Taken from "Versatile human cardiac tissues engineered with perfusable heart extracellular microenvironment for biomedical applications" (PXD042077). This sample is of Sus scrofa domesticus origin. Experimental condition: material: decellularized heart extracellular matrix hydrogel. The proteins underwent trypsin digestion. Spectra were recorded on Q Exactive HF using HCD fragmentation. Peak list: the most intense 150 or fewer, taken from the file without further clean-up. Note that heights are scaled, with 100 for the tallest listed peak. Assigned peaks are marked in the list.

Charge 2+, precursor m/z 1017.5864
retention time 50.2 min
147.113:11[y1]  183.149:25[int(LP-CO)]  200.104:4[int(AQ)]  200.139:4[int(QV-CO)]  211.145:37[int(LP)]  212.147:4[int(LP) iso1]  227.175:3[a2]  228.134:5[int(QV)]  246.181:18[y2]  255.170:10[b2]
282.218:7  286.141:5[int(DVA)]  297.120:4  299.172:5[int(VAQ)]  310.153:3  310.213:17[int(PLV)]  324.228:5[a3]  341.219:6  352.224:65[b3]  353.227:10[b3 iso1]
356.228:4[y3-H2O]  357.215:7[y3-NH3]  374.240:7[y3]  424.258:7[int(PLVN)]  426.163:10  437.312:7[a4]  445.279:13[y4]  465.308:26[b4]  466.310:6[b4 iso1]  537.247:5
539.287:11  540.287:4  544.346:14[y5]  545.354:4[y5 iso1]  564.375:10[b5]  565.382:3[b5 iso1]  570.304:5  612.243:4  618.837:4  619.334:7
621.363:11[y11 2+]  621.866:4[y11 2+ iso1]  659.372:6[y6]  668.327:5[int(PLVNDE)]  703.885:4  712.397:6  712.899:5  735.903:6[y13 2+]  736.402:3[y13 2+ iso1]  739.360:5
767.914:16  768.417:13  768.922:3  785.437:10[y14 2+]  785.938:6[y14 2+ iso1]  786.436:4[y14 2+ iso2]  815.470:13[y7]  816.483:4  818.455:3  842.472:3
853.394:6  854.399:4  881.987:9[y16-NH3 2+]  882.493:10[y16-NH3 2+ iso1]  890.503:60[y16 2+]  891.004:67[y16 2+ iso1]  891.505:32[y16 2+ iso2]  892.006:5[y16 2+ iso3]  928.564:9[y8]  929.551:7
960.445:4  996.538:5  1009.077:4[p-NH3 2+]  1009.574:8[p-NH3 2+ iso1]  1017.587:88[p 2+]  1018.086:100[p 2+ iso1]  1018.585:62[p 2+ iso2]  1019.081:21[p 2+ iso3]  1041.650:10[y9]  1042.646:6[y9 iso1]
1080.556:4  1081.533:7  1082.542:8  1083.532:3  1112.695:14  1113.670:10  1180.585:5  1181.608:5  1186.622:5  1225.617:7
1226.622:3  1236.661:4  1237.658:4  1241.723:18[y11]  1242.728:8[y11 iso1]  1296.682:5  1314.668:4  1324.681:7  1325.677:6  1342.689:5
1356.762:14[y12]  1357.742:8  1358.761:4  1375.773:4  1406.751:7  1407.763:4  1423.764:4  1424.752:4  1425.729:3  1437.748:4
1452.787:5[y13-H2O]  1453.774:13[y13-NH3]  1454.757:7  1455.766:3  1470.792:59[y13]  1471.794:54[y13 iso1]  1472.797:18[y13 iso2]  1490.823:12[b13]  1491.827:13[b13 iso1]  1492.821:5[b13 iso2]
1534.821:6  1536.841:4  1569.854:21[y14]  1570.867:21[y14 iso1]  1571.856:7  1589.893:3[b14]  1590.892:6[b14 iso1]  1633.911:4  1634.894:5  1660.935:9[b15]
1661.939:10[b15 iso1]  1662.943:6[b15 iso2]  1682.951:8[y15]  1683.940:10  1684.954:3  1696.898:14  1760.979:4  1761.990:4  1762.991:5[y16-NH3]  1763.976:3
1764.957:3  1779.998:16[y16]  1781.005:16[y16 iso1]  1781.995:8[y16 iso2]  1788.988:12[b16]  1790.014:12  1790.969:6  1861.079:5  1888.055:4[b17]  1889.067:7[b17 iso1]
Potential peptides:
1. (fo)-LLPLVNDEALIRDVAQVK (90%)
Modified residues: formylation on the N-terminus; Calculated monoisotopic mass: 2033.1521 Da; Intensity explained: 76%; Cleavages seen: 15 of 17; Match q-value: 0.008; Observed mass: 2033.158 Da